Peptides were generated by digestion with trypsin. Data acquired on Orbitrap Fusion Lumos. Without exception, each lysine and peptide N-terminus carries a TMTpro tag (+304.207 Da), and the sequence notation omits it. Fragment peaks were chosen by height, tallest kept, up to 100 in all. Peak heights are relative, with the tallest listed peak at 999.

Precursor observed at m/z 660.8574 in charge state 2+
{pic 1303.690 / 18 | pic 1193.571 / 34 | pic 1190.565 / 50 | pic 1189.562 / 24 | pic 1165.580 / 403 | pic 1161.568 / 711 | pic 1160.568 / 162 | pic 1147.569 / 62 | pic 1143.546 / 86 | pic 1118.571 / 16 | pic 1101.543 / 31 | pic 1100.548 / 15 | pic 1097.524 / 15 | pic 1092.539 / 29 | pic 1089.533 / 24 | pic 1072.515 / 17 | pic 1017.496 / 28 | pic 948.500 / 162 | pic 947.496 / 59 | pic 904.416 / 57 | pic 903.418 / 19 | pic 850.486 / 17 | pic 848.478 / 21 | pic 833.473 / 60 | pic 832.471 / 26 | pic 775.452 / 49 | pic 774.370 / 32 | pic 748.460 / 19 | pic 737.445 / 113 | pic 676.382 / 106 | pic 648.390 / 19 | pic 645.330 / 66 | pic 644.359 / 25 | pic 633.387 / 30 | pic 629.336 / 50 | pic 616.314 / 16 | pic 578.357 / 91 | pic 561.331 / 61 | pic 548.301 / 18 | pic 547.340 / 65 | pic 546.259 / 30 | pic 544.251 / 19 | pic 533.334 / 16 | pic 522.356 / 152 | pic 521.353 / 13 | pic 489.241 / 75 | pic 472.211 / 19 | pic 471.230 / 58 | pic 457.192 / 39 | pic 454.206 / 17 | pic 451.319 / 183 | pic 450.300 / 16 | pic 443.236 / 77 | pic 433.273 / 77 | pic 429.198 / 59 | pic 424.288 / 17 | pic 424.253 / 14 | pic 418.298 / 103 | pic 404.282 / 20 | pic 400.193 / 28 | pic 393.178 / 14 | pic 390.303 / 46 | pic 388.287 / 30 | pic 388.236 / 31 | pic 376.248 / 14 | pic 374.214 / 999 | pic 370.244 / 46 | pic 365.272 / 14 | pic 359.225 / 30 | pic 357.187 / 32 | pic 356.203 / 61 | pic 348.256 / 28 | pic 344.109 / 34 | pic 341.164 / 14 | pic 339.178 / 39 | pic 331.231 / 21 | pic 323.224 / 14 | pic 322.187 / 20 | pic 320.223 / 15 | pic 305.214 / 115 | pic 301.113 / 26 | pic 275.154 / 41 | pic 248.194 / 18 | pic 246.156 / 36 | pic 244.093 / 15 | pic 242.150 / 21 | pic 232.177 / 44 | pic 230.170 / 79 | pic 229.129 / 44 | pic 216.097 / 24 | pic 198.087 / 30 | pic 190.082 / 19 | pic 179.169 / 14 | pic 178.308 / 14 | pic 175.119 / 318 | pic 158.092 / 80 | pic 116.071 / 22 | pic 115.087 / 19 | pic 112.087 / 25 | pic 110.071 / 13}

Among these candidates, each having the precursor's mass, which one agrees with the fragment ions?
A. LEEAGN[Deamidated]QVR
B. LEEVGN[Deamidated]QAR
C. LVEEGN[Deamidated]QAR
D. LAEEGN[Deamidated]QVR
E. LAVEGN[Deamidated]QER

Result: B, LEEVGN[Deamidated]QAR. Tally of matched b and y ions: 7 for A, 14 for B, 10 for C, 3 for D and 3 for E.

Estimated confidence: 0.99
Identified fragments:
- 175.12: y1
- 246.16: y2
- 374.21: y3
- 489.24: y4
- 546.26: y5
- 645.33: y6
- 774.37: y7
- 903.42: y8
- 418.30: b1
- 547.34: b2
- 676.38: b3
- 775.45: b4
- 832.47: b5
- 947.50: b6
- 158.09: y1-NH3
- 229.13: y2-NH3
- 356.20: y3-H2O
- 357.19: y3-NH3
- 471.23: y4-H2O
- 472.21: y4-NH3
- 390.30: a1
- 648.39: a3
- 301.11: GN[Deamidated]Q internal
- 112.09: immonium R-NH3
- 305.21: tag ion